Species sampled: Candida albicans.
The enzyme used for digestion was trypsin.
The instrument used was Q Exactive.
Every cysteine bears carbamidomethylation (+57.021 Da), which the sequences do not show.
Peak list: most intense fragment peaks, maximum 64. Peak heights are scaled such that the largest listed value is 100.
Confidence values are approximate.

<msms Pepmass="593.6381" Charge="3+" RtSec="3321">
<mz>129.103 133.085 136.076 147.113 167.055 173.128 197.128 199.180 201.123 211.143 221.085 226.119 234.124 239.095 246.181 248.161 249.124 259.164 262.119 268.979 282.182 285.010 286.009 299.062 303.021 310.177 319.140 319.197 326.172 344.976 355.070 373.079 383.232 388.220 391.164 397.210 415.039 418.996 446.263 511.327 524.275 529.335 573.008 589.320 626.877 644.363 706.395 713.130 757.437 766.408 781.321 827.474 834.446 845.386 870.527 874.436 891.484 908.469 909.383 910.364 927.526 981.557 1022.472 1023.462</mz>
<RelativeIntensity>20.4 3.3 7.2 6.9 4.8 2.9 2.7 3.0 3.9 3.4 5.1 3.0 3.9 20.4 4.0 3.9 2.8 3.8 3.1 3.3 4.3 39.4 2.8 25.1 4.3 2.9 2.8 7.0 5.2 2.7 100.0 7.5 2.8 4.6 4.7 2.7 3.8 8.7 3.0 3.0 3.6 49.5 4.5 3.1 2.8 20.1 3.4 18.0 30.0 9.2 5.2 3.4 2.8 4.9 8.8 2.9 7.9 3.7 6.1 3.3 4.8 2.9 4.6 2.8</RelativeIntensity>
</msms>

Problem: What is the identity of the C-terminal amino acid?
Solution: K, lysine.

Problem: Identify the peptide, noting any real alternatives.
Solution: NKEM[Oxidation]FDQLIDPLATK 99%

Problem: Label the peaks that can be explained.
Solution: [(129.10, "y1-H2O"), (147.11, "y1"), (226.12, "b2-NH3"), (248.16, "y2"), (282.18, "int PLA"), (319.20, "y3"), (326.17, "int IDP"), (383.23, "int PLAT"), (391.16, "b6²⁺"), (397.21, "int DPLA"), (511.33, "y5-H2O"), (529.34, "y5"), (644.36, "y6"), (781.32, "b6"), (845.39, "b7-CH4SO"), (870.53, "y8"), (909.38, "b7"), (981.56, "y9-NH3"), (1022.47, "b8")]

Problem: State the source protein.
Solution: Probable electron transfer flavoprotein subunit alpha (CAALFM_C604560WA, A0A1D8PQF9), residues 225 to 239.

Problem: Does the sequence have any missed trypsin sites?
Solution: Total missed: 1 (after K2).

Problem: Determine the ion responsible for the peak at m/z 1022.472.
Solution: The peak at m/z 1022.472 comes from b8, that is, the first 8 residues (NKEMFDQL), charge 1+.